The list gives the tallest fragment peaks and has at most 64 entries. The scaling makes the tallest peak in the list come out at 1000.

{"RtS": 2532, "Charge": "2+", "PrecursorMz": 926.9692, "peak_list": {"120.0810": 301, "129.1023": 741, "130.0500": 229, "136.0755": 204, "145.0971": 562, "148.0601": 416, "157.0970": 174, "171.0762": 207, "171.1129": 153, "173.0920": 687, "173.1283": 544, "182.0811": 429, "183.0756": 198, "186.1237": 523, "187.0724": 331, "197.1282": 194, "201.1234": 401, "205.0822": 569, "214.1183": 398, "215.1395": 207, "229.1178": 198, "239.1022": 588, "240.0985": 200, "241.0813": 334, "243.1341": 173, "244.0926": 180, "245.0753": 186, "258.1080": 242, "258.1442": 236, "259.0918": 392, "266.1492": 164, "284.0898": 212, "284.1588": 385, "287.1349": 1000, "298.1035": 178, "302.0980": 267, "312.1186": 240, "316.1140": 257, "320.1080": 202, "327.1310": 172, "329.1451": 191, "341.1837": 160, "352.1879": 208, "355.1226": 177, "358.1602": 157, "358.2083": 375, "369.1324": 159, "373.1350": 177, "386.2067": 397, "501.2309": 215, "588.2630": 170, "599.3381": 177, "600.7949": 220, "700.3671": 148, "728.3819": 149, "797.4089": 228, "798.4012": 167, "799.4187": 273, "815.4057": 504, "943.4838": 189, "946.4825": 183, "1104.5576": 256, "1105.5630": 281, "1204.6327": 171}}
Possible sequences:
1) TANVDSKVQQELTSLGY: 99%
Formula: C79H129N21O30; Error: +1.3 ppm; Bond coverage: 10 of 16; From protein: 60S ribosomal protein (AA0117_g7204, A0A177DWA3); Precursor neutral mass: 1851.924 Da
Assigned peaks:
| m/z | ion |
|---|---|
| 136.0755 | imm. Y |
| 145.0971 | a2 |
| 173.0920 | b2 |
| 182.0811 | y1 |
| 239.1022 | y2 |
| 258.1442 | internal SLG |
| 287.1349 | b3 |
| 329.1451 | internal NVD |
| 352.1879 | y3 |
| 358.2083 | a4 |
| 386.2067 | b4 |
| 501.2309 | b5 |
| 588.2630 | b6 |
| 600.7949 | b11^2 |
| 797.4089 | b8-H2O |
| 798.4012 | b8-NH3 |
| 943.4838 | b9 |

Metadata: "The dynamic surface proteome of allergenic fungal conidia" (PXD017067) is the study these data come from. The study profiles surface-exposed and secreted proteins of allergenic fungal conidia by trypsin shaving, comparing the Aspergillus fumigatus surface proteome across growth temperatures and germination stages, and extends the comparison to Alternaria alternata, Penicillium rubens and Cladosporium herbarum. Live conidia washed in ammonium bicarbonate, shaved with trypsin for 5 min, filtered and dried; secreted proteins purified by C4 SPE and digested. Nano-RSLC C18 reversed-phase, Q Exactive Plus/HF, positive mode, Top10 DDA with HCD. Sample details: organism: Alternaria alternata; material: resting conidia. enzyme=trypsin.